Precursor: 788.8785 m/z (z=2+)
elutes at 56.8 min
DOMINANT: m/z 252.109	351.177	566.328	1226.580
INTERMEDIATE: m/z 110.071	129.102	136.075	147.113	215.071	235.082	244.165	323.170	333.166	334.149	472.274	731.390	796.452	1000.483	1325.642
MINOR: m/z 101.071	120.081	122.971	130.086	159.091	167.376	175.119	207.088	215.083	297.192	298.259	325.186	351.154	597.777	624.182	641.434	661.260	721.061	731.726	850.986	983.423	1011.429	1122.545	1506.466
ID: NHVPDDFWPPQPK
ID confidence: fairly confident
Mods: none
Elemental formula: C74H101N19O20
Calculated mass: 1575.7470 Da
Matched intensity: 76%
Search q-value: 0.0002
Species: Mus musculus
Precursor neutral mass: 1575.742 Da
Annotated peaks: [(101.071, "immonium Q"), (110.071, "immonium H"), (120.081, "immonium F"), (129.102, "y1-H2O"), (130.086, "y1-NH3"), (147.113, "y1"), (159.091, "immonium W"), (235.082, "b2-NH3"), (244.165, "y2"), (252.109, "b2"), (323.170, "internal-PPQ"), (333.166, "b3-H2O"), (334.149, "b3-NH3"), (351.177, "b3"), (566.328, "y5"), (661.260, "b6-NH3"), (1011.429, "b8"), (1226.580, "y10"), (1325.642, "y11")]

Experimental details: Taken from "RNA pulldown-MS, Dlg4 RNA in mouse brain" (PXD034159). Origin (species): Mus musculus. Recorded for this sample: material: brain lysate; extract: RNA pulldown eluate (biotin elution). Protein cleavage by trypsin. Measured on Q Exactive HF.